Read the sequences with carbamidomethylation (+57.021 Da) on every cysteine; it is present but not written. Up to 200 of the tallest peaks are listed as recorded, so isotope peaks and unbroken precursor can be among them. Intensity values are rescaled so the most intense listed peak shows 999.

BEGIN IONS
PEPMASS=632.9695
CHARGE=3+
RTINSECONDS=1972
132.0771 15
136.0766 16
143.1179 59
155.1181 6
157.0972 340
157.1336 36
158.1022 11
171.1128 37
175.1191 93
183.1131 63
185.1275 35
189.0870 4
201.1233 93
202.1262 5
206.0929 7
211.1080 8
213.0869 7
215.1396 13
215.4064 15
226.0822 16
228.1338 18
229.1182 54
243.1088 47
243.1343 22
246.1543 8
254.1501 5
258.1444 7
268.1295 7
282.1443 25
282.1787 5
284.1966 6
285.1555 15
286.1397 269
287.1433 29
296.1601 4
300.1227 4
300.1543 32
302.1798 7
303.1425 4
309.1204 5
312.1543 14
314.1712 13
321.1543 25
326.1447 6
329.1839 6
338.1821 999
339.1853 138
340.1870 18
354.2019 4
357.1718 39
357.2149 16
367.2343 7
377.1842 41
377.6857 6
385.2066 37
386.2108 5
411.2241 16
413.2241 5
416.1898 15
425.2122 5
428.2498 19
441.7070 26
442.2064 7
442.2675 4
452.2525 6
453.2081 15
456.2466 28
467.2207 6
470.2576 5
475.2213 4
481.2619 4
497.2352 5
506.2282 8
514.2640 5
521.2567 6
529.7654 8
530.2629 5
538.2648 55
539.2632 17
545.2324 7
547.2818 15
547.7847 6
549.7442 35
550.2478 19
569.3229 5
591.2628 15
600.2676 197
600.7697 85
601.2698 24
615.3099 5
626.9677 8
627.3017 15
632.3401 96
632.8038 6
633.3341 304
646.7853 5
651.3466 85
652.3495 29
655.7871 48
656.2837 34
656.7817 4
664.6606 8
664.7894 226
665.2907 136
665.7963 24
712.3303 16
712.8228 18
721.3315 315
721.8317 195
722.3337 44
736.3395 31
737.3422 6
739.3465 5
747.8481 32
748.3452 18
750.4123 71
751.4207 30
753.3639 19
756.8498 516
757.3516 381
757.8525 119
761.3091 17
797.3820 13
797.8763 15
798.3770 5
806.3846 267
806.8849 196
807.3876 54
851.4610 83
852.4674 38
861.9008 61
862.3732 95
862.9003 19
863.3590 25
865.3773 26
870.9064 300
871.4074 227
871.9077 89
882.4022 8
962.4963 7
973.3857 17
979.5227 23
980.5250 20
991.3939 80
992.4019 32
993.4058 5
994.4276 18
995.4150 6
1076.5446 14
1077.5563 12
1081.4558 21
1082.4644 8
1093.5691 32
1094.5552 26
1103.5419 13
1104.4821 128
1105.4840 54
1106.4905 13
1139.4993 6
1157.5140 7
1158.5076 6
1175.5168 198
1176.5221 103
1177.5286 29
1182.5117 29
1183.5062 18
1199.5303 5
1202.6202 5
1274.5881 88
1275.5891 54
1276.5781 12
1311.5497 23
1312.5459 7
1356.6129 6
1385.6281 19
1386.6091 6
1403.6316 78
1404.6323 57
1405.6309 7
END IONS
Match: GVEVALETSEEGSRDYR (secure, 99%)
PTMs: none; Formula: C78H125N23O32; Monoisotopic mass: 1895.8861 Da; Intensity explained: 71%; Cleavages seen: 13 of 16; From protein: D-3-phosphoglycerate dehydrogenase (serA, Q0RDI9); Protein positions: 393-409; Precursor neutral mass: 1895.887 Da
Matched peaks:
338.18  y2
756.85  y13++
757.35  y13++ isotope
157.10  b2
721.33  y12++
870.91  y15++
286.14  b3
806.38  y14++
871.41  y15++ isotope
664.79  y11++
600.27  y10++
806.88  y14++ isotope
721.83  y12++ isotope
339.19  y2 isotope
665.29  y11++ isotope
757.85  y13++ 2nd isotope
201.12  internal-VE-CO
175.12  y1
871.91  y15++ 2nd isotope
600.77  y10++ isotope
861.90  b16++
807.39  y14++ 2nd isotope
229.12  internal-VE
655.79  y11-H2O++
722.33  y12++ 2nd isotope
377.18  y6++
385.21  b4
157.13  internal-AL-CO
549.74  y9++
185.13  internal-AL
656.28  y11-H2O++ isotope
747.85  y13-H2O++
300.15  internal-EVA
736.34  y6-NH3
287.14  b3 isotope
1182.51  y10-NH3
456.25  b5
865.38  y7-NH3
441.71  y7++
321.15  y2-NH3
282.14  internal-EVA-H2O
601.27  y10++ 2nd isotope
665.80  y11++ 2nd isotope
1311.55  y11-NH3
243.13  internal-LE
1081.46  y9-NH3
753.36  y6
550.25  y9++ isotope
428.25  a5
994.43  y8-NH3
748.35  y13-H2O++ isotope
712.82  y12-NH3++
1183.51  y10-NH3 isotope
340.19  y2 2nd isotope
357.21  a4
136.08  Y immonium
712.33  y12-H2O++
797.88  y14-NH3++
416.19  internal-GSRD
453.21  y3
591.26  y10-H2O++
627.30  precursor-H2O+++ isotope
797.38  y14-H2O++
314.17  internal-ALE
215.14  internal-LE-CO
158.10  b2 isotope
1082.46  y9-NH3 isotope
506.23  y8++
211.11  internal-VE-H2O
626.97  precursor-H2O+++
882.40  y7
1312.55  y11-NH3 isotope
442.21  y7++ isotope
258.14  a3
268.13  b3-H2O
377.69  y6++ isotope
284.20  internal-VAL
737.34  y6-NH3 isotope
1199.53  y10
202.13  internal-VE-CO isotope
386.21  b4 isotope
798.38  y14-NH3++ isotope
656.78  y11-H2O++ 2nd isotope
189.09  internal-TS
296.16  internal-ALE-H2O
Probably co-isolated: AVNQTVIAEYR/2 at m/z 632.34, with b2 171.11, b3 285.16, b5 514.26, y4 538.26, y5 651.35, y6 750.41, y7 851.46, y8 979.52, y9 1093.57

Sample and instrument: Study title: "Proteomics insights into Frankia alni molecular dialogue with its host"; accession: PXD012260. Derived from Frankia alni ACN14a. Digestion enzyme: trypsin. Acquisition instrument: Q Exactive.